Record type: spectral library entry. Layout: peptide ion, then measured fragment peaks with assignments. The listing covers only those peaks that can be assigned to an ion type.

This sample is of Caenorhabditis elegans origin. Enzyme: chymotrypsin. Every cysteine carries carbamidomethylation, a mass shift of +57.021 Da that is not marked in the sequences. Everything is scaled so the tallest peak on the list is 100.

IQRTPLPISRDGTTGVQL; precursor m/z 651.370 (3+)
{199.108, 5%} internal TP,
{201.123, 2%} internal IS,
{228.135, 4%} internal VQ,
{242.150, 27%} b2,
{260.161, 6%} y2,
{298.680, 5%} b5++,
{312.192, 5%} internal TPL,
{398.251, 4%} b3,
{403.746, 4%} b7++,
{499.299, 5%} b4,
{581.859, 2%} b10++,
{681.441, 12%} a6,
{709.436, 18%} b6,
{919.573, 4%} b8,
{1243.667, 3%} y12,
{1277.734, 14%} b11,
{1407.812, 4%} a13,
{1435.808, 2%} b13,
{1508.856, 8%} a14,
{1518.843, 3%} b14-H2O,
{1536.848, 3%} b14,
{1565.878, 30%} a15,
{1575.864, 10%} b15-H2O,
{1576.836, 2%} b15-NH3,
{1593.873, 84%} b15,
{1664.948, 100%} a16,
{1692.944, 23%} b16,
{1793.002, 11%} a17,
{1821.002, 12%} b17
Estimated probability: 0.99

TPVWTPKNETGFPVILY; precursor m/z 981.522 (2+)
{159.092, 19%} Imm-W,
{171.113, 28%} a2,
{182.081, 12%} y1,
{199.108, 46%} b2,
{280.166, 19%} b3-H2O,
{295.166, 34%} y2,
{298.177, 87%} b3,
{310.213, 67%} internal PVI,
{344.198, 10%} internal FPV,
{383.208, 11%} internal PVW,
{423.297, 14%} internal PVIL,
{456.261, 20%} a4,
{484.257, 40%} b4,
{567.293, 40%} b5-H2O,
{570.293, 15%} internal PKNET,
{585.305, 67%} b5,
{597.304, 10%} b11-H2O++,
{604.371, 11%} y5,
{627.313, 27%} internal PKNETG,
{679.843, 25%} b12++,
{728.369, 34%} b13++,
{1053.542, 17%} b9,
{1154.586, 12%} b10,
{1193.603, 12%} b11-H2O,
{1211.606, 30%} b11,
{1330.684, 39%} a12,
{1340.665, 34%} b12-H2O,
{1358.675, 100%} b12,
{1554.795, 24%} b14
Estimated probability: 0.99

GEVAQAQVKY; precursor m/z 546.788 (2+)
{136.075, 8%} Imm-Y,
{159.077, 47%} a2,
{182.081, 11%} y1,
{187.072, 100%} b2,
{258.145, 13%} a3,
{271.140, 14%} internal AQA,
{286.140, 40%} b3,
{293.150, 9%} y2-NH3,
{299.172, 30%} internal VAQ,
{310.177, 56%} y2,
{328.162, 20%} internal QAQ,
{357.177, 10%} b4,
{370.209, 12%} internal VAQA,
{409.245, 16%} y3,
{427.231, 7%} internal QAQV,
{519.293, 9%} y4-H2O,
{608.341, 29%} y5,
{736.399, 19%} y6,
{807.437, 46%} y7,
{906.504, 13%} y8
Estimated probability: 0.99

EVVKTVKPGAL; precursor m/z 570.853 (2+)
{132.102, 6%} y1,
{155.082, 13%} internal PG,
{185.129, 6%} y2-H2O,
{201.124, 80%} a2,
{211.108, 11%} b2-H2O,
{226.119, 21%} internal PGA,
{228.171, 34%} internal VK,
{229.119, 74%} b2,
{311.208, 10%} internal VKT-H2O,
{329.219, 17%} internal VKT,
{339.203, 6%} y4-H2O,
{354.214, 12%} internal KPGA,
{357.214, 100%} y4,
{456.799, 10%} y9++,
{457.313, 22%} internal KTVK,
{485.309, 33%} y5,
{539.319, 8%} b5-H2O,
{584.378, 18%} y6,
{638.388, 12%} b6-H2O,
{685.425, 69%} y7,
{795.509, 10%} y8-H2O,
{813.521, 76%} y8,
{894.579, 9%} y9-H2O,
{912.588, 18%} y9,
{1009.607, 9%} b10
Estimated probability: 0.99

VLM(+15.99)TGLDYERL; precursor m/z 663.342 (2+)
{136.076, 6%} Imm-Y,
{143.118, 4%} internal GL-CO,
{171.113, 4%} internal GL,
{185.165, 49%} a2,
{213.160, 28%} b2,
{221.095, 6%} internal M(+15.99)T-CO,
{231.080, 4%} internal M(+15.99)T-H2O,
{249.090, 16%} internal M(+15.99)T,
{261.126, 7%} internal LM(+15.99),
{271.176, 3%} y2-NH3,
{288.203, 13%} y2,
{293.114, 3%} internal YE,
{296.197, 6%} b3-CH4SO,
{306.112, 3%} internal M(+15.99)TG,
{360.195, 13%} b3,
{417.246, 6%} y3,
{474.743, 5%} y8-H2O++,
{548.261, 7%} y9-H2O++,
{580.310, 50%} y4,
{604.802, 3%} y10-H2O++,
{678.310, 2%} y5-NH3,
{695.337, 45%} y5,
{808.422, 18%} y6,
{865.442, 76%} y7,
{948.478, 11%} y8-H2O,
{966.491, 100%} y8,
{1049.527, 52%} y9-CH4SO,
{1095.519, 6%} y9-H2O,
{1113.525, 27%} y9,
{1162.613, 6%} y10-CH4SO
Estimated probability: 0.99